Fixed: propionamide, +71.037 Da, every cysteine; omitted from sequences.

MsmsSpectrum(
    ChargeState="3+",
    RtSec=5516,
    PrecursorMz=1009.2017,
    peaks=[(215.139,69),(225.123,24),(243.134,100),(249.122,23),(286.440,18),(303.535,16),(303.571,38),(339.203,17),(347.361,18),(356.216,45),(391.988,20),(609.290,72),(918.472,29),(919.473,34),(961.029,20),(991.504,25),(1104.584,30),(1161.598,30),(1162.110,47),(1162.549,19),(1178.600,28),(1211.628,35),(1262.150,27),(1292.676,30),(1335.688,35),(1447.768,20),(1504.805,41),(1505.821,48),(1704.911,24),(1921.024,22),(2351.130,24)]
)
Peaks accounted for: y7 (918.472), y9 (1178.600), y12 (1447.768), y13 (1504.805), y15 (1704.911), y17 (1921.024), y20^2 (1104.584), y21^2 (1162.110), y22^2 (1211.628), y23^2 (1262.150), y24^2 (1335.688), b2 (243.134), b3 (356.216), y9-NH3 (1161.598), b2-H2O (225.123), a2 (215.139), internal FT (249.122), y13+i (1505.821)
Best hit: ELLFTVDSSISQ(deam)SIGGVILFHETLYQK - moderate, 80%
Observed mass: 3024.583 Da

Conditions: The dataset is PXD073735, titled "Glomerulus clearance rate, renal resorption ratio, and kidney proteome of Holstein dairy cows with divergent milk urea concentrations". This one is from Bos taurus. Experimental condition: strain: German Holstein; material: kidney cortex and medulla; medium: total mixed ration, 15% crude protein. The protease used was trypsin. The instrument in this experiment was Q Exactive HF.